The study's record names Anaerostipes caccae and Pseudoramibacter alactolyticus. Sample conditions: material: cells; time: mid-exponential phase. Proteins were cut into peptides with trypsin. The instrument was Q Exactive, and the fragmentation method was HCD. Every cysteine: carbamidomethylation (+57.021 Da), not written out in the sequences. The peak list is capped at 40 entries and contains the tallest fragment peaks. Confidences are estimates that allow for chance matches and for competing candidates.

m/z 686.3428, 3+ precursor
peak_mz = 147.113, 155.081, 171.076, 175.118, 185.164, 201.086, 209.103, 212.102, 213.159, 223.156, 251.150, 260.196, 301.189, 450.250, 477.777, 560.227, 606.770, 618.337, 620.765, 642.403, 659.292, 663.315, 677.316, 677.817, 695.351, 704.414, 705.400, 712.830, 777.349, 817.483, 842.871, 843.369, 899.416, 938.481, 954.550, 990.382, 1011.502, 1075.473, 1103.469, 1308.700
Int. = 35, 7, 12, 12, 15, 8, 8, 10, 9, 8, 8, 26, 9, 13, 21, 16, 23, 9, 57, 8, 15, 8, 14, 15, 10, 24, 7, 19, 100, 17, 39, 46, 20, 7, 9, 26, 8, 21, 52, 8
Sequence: RCNEVCGGGLHIAEMILK
ID confidence: high, 99%
Modifications: only the fixed ones
Mass error: +2.4 ppm
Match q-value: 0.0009
Species: Pseudoramibacter alactolyticus
Residues the ladder does not order: R1-E4, C6-G9
Ions assigned: 147.113 -> y1 | 201.086 -> int. AE | 223.156 -> int. LH-CO | 251.150 -> int. LH | 260.196 -> y2 | 477.777 -> y8++ | 560.227 -> b4 | 620.765 -> b11++ | 659.292 -> b5 | 677.316 -> b12++ | 677.817 -> b12++ isotope | 712.830 -> b13++ | 777.349 -> b14++ | 817.483 -> y7 | 842.871 -> b15++ | 843.369 -> b15++ isotope | 899.416 -> b16++ | 954.550 -> y8 | 990.382 -> b9 | 1075.473 -> a10 | 1103.469 -> b10